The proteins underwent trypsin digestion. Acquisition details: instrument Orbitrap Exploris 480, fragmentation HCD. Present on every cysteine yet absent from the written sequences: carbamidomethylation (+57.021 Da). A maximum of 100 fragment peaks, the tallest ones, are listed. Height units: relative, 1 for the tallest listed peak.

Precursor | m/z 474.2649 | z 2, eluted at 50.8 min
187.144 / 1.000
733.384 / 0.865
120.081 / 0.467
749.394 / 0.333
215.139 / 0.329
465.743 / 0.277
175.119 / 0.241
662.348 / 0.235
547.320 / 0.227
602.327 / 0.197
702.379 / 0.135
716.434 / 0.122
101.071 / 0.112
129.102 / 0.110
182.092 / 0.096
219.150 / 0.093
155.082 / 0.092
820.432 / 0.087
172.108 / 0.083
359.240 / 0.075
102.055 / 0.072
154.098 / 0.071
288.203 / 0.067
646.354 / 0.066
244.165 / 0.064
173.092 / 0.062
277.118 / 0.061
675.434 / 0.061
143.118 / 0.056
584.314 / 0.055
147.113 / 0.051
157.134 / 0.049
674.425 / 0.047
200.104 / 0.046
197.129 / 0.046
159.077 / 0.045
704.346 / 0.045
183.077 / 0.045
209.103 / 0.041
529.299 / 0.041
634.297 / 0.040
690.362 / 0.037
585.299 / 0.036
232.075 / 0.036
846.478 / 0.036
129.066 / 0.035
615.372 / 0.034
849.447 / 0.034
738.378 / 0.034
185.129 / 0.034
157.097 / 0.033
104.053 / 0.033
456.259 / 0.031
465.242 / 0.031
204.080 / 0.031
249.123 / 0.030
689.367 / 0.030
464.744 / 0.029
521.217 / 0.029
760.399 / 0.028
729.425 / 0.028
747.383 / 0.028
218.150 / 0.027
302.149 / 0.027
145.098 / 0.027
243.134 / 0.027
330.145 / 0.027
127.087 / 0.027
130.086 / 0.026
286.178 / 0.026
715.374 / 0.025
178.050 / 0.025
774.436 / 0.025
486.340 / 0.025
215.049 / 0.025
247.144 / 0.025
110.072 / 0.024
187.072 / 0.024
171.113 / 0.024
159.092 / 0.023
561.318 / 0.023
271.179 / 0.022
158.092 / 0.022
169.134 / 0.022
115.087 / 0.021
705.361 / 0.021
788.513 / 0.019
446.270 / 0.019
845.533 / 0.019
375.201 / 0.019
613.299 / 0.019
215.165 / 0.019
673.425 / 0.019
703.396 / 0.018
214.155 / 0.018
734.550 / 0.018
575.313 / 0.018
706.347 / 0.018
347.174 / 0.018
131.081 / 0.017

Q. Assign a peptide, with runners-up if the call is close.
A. TLADGTTLR
How sure: 90%

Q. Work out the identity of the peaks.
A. 187.144 [a2], 733.384 [y7], 215.139 [b2], 175.119 [y1], 662.348 [y6], 547.320 [y5], 288.203 [y2], 157.134 [int. LA-CO], 197.129 [b2-H2O], 159.077 [int. GT], 185.129 [int. LA], 286.178 [b3], 715.374 [y7-H2O], 187.072 [int. AD], 271.179 [y2-NH3], 158.092 [y1-NH3], 131.081 [int. GT-CO]

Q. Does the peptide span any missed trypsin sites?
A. No.

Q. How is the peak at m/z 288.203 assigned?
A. At m/z 288.203 the ion is y2, which denotes the last 2 residues (LR), charge 1+.

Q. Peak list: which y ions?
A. y1, y2, y5, y6 and y7.